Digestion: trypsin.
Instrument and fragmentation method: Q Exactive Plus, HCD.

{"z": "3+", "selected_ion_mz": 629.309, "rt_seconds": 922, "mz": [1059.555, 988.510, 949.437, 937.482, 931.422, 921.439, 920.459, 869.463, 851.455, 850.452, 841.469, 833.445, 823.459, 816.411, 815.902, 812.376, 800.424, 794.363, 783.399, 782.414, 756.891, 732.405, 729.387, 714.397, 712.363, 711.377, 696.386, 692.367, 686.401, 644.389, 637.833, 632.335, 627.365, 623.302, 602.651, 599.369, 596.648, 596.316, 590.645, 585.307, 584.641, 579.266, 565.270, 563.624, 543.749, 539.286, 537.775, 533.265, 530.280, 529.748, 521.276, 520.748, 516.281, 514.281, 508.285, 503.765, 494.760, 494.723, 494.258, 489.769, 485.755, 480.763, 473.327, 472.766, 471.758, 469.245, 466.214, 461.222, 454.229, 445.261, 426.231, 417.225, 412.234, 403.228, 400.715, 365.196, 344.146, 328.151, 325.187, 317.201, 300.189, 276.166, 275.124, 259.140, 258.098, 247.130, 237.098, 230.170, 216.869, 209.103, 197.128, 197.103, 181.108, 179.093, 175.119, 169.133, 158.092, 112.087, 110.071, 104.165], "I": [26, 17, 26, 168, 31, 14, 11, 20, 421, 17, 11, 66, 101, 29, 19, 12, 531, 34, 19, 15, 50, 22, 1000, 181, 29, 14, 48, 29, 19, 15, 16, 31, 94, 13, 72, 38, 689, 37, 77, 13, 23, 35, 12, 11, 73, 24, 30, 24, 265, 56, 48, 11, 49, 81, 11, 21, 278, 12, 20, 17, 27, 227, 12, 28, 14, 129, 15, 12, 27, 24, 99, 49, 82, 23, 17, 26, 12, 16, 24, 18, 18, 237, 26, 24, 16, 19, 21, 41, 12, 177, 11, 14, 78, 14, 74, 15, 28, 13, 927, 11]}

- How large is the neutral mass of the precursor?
  The value is 1884.905 Da, the product of (m/z − 1.00728) and 3.

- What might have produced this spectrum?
  [TMT6plex]-SQS[Phospho]LSHHAPVQETR, probability 98%

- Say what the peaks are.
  [(175.119, "y1+"), (276.166, "y2+"), (533.265, "y4+"), (632.335, "y5+"), (729.387, "y6+"), (365.196, "y6++"), (800.424, "y7+"), (400.715, "y7++"), (937.482, "y8+"), (469.245, "y8++"), (537.775, "y9++"), (637.833, "y11++"), (317.201, "b1+"), (445.261, "b2+"), (812.376, "b5+"), (949.437, "b6+"), (543.749, "b7++"), (579.266, "b8++"), (158.092, "y1-NH3+"), (259.140, "y2-NH3+"), (711.377, "y6-H2O+"), (712.363, "y6-NH3+"), (782.414, "y7-H2O+"), (783.399, "y7-NH3+"), (920.459, "y8-NH3+"), (514.281, "b3-H3PO4+"), (627.365, "b4-H3PO4+"), (714.397, "b5-H3PO4+"), (794.363, "b5-H2O+"), (851.455, "b6-H3PO4+"), (931.422, "b6-H2O+"), (426.231, "b6-H3PO4++"), (466.214, "b6-H2O++"), (988.510, "b7-H3PO4+"), (494.760, "b7-H3PO4++"), (1059.555, "b8-H3PO4+"), (530.280, "b8-H3PO4++"), (692.367, "b11-H3PO4++"), (756.891, "b12-H3PO4++"), (921.439, "a6+"), (596.648, "precursor-H3PO4+++"), (623.302, "precursor-H2O+++"), (169.133, "int. PV-CO"), (181.108, "int. HA-CO"), (197.128, "int. PV"), (209.103, "int. HA"), (247.130, "int. HH-CO"), (275.124, "int. HH"), (325.187, "int. PVQ"), (454.229, "int. PVQE"), (110.071, "H immonium"), (112.087, "R-NH3 immonium"), (230.170, "whole tag")]

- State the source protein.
  Cordon-bleu protein-like 1b (cobll1b, A0A8M6Z2T6), residues 1006 to 1019.

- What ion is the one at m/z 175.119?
  Identity of m/z 175.119: y1+ - the last residue (R), charge 1+.

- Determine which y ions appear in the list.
  y1, y2, y4, y5, y6, y7, y8, y9 and y11.

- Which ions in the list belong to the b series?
  b1, b2, b5, b6, b7 and b8.